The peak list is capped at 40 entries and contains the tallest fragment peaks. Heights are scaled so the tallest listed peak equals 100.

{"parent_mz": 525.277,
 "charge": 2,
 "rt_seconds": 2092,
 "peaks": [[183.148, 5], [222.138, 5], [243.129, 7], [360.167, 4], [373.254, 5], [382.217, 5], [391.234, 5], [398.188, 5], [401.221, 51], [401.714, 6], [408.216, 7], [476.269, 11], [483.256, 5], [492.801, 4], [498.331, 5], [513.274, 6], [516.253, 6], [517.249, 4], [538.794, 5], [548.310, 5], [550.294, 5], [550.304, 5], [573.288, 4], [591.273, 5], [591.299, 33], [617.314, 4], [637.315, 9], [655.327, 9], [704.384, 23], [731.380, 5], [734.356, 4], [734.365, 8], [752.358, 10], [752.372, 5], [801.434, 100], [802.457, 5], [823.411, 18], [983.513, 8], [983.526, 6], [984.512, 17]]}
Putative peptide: FTPIDVTEK
Confidence: almost certain, 98%
Alternatives: none
Monoisotopic mass: 1048.5441 Da | Share of listed intensity explained: 53% | Backbone bonds with an ion: 4 of 8 | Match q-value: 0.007 | From protein: Chaperone protein HtpG (NEF87_004719, A0ABY6I159) | Position in protein: 536-544 | Neutral mass: 1048.539 Da
Peak identities: 476.269 [y4], 591.299 [y5], 704.384 [y6], 801.434 [y7], 401.221 [y7++], 573.288 [y5-H2O], 655.327 [internal PIDVTE]

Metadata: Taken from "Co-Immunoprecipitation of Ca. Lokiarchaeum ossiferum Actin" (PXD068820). The analysed material came from Candidatus Lokiarchaeum ossiferum. Sample details: material: formaldehyde-crosslinked cell lysate; treatment: anti-Lokiactin antibody pull-down; extract: immunoprecipitation, on-bead digest. Enzyme used for proteolysis: trypsin. MS/MS acquired on timsTOF HT.